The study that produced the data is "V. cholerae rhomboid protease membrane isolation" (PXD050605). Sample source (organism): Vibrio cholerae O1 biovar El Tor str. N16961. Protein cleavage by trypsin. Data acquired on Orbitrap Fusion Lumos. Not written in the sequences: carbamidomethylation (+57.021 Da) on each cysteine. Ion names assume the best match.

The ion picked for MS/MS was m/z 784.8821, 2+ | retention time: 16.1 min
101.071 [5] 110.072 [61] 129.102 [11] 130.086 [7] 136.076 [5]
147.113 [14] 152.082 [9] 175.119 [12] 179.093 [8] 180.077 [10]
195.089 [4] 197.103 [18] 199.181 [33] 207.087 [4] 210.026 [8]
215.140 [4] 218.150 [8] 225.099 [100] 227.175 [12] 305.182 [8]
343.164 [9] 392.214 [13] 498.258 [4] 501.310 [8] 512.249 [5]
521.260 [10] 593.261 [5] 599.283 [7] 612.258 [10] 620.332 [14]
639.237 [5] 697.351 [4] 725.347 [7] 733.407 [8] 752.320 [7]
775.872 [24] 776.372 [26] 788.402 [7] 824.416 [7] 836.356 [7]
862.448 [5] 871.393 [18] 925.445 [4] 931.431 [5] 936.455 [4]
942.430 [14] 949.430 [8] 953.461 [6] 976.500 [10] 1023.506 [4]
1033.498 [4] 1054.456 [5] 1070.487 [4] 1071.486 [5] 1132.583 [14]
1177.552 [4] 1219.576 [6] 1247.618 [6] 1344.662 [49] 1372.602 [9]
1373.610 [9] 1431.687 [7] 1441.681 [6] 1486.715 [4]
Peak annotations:
| m/z | ion |
|---|---|
| 147.113 | y1 |
| 218.150 | y2 |
| 305.182 | y3 |
| 392.214 | y4 |
| 521.260 | y5 |
| 620.332 | y6 |
| 733.407 | y7 |
| 862.448 | y8 |
| 976.500 | y9 |
| 1132.583 | y11 |
| 1247.618 | y12 |
| 1344.662 | y13 |
| 1431.687 | y14 |
| 225.099 | b2 |
| 593.261 | b6 |
| 836.356 | b8 |
| 949.430 | b9 |
| 1177.552 | b11 |
| 129.102 | y1-H2O |
| 130.086 | y1-NH3 |
| 207.087 | b2-H2O |
| 931.431 | b9-H2O |
| 197.103 | a2 |
| 775.872 | precursor-H2O 2+ |
| 776.372 | precursor-NH3 2+ |
| 343.164 | VNE internal |
| 110.072 | immonium H |
Peptide: HSPDGVNEIVESSAK
Probability: 99%
Runners-up: -
Modifications: none
Formula: C65H105N19O26
Error: +1.2 ppm
Matched intensity: 61%
Backbone bonds with an ion: 13 of 14
Taxon: Vibrio cholerae
Stretches of unproven order: G5-V6
Another precursor seems to contribute: LLEGEDAHLSSQQASGQSYSSR, 3+, precursor 784.03. Ions: y1 175.119, b2 227.175, y4 512.249, y5 599.283, y8 871.393, y9 942.430, y10 1070.487, y13 1372.602